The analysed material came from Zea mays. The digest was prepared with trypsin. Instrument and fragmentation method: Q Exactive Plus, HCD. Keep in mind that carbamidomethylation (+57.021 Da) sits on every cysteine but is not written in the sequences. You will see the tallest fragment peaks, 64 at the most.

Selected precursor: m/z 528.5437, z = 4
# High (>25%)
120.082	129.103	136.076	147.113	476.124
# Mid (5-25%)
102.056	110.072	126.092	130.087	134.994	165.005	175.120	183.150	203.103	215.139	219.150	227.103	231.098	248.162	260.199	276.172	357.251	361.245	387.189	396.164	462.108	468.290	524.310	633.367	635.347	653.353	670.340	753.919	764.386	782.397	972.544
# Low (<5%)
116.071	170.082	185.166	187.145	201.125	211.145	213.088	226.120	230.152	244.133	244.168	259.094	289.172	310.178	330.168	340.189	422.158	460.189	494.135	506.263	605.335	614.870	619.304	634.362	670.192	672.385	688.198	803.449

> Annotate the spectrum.
147.113 is y1+, 260.199 is y2+, 357.251 is y3+, 633.367 is y5+, 972.544 is y8+, 614.870 is y10++, 672.385 is y11++, 753.919 is y12++, 803.449 is y13++, 276.172 is b2+, 506.263 is b4+, 605.335 is b5+, 129.103 is y1-H2O+, 130.087 is y1-NH3+, 468.290 is y4-H2O+, 330.168 is int TEV, 340.189 is int PEL, 102.056 is Imm-E, 120.082 is Imm-F, 136.076 is Imm-Y, 634.362 is y5+ iso1

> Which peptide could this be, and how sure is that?
FKTEVYDKKPELFEPLK
Est. probability: 99%
Not ruled out: none

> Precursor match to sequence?
The computed m/z is 528.5410; the error is therefore +5.0 ppm.

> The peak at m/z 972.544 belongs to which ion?
m/z 972.544: y8+, the last 8 residues (PELFEPLK), charge 1+.

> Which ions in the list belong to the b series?
b2, b4 and b5.

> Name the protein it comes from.
carbonic anhydrase (Q41729), residues 63 to 79; the same sequence is also encoded elsewhere (other genes: 13).